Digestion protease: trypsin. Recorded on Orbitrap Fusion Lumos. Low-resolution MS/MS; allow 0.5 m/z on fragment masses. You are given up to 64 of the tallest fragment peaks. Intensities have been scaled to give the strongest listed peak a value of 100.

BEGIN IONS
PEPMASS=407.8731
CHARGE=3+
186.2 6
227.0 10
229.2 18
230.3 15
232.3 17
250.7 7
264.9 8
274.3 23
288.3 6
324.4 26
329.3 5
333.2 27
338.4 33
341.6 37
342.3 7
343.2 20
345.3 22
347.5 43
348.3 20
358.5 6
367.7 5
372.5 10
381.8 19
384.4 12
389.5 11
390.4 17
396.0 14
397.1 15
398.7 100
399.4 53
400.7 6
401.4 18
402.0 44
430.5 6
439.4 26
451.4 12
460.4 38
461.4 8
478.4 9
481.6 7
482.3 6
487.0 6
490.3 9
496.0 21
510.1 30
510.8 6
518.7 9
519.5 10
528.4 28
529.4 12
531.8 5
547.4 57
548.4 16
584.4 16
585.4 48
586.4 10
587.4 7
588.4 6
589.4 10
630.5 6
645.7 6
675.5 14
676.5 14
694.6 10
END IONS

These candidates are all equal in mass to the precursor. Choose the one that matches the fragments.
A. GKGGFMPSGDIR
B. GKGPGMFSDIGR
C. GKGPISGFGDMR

The peptide is GKGPGMFSDIGR (B). Matched b and y ions per candidate: 12 for A, 19 for B and 8 for C.

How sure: high
Fragment matches: y5 = 547.4; p-H2O^3 = 402.0; y4 = 460.4; b7^2 = 338.4; b6 = 528.4; b9^2 = 439.4; y5^2 = 274.3; y3 = 345.3; b10^2 = 496.0; b8^2 = 381.8; y2 = 232.3; y5 13C = 548.4; b7 = 675.5; y9^2 = 490.3; y4 13C = 461.4; b6^2 = 264.9; b2 = 186.2; b7-H2O^2 = 329.3